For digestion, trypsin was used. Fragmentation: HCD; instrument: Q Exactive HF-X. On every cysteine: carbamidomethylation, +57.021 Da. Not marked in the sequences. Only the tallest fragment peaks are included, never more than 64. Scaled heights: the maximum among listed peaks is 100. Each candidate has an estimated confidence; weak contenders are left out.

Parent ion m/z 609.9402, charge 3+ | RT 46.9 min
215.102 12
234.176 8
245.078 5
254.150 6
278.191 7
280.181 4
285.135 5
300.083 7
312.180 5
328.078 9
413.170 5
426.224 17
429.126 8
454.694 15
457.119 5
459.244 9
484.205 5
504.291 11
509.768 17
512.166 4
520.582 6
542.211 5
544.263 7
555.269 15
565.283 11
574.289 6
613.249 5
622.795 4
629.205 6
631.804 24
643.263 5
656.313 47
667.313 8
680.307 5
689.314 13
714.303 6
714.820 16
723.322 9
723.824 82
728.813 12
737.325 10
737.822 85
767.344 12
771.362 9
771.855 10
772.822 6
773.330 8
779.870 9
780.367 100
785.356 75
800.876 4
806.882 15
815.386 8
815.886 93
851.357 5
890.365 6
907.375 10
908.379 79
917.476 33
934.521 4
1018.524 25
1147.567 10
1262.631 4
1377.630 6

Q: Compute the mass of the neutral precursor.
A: 1826.799 Da, obtained as 3 × (m/z − 1.00728).

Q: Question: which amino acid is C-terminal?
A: Arginine [R].

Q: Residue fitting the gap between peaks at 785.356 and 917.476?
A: A residue mass of 132.120, that of lysine (K) with a SILAC label, matches the observed gap of 132.120.

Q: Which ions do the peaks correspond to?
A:
mz,ion
312.180,y2
426.224,y3
555.269,y4
656.313,y5
785.356,y6
917.476,y7
459.244,y7++
1018.524,y8
509.768,y8++
1147.567,y9
574.289,y9++
631.804,y10++
1377.630,y11
689.314,y11++
772.822,y12++
767.344,y6-H2O
565.283,y9-H2O++
622.795,y10-H2O++
680.307,y11-H2O++
723.824,y12-H3PO4++
780.367,y13-H3PO4++
815.886,y14-H3PO4++
234.176,internal TK[Label:2H(4)]
245.078,internal DE
773.330,y12++ iso1

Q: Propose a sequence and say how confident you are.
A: VALS[Phospho]DDETK[Label:2H(4)]ETENMR[Label:13C(6)] [99%]

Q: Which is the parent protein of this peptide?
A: DNA polymerase delta subunit 3 (POLD3, Q15054), residues 304 to 318.

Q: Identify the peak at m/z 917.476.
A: m/z 917.476 = y7; the last 7 residues (KETENMR), charge 1+.